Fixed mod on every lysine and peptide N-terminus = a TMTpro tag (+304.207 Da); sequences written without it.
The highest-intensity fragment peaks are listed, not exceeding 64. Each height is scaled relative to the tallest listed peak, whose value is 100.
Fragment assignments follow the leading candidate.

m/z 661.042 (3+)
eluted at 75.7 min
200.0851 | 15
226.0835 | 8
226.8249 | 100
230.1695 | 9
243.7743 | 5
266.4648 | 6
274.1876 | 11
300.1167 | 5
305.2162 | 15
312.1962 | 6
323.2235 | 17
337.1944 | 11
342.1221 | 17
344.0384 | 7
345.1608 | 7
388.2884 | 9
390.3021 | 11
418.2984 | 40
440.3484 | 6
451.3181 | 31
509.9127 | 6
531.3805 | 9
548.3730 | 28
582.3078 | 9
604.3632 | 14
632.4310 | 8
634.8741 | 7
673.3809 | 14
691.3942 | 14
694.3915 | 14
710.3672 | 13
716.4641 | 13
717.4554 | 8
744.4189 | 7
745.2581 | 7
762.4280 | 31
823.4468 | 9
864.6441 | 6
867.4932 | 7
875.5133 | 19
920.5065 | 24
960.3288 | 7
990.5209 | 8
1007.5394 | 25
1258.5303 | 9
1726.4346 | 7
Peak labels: {"b5": 762.4280, "y9": 1007.5394, "y8": 920.5065, "b6": 875.5133, "intact tag": 305.2162, "b4": 691.3942, "b4-H2O": 673.3809, "b3": 604.3632, "y6": 710.3672, "y7": 823.4468, "y5": 582.3078, "y9-NH3": 990.5209, "b5-H2O": 744.4189}
Possible sequences:
* DALSALVSPLQAHAQR [0.99]
Modifications: only the fixed ones
Molecular formula: C80[13C]7H146N24[15N]2O26
Calculated monoisotopic mass: 1980.1077 Da
Matched intensity: 31%
Neutral mass: 1980.104 Da
Residues whose order the peaks leave open: D1-L3, A12-R16

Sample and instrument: Protease used: trypsin. MS/MS acquired on Orbitrap Fusion Lumos.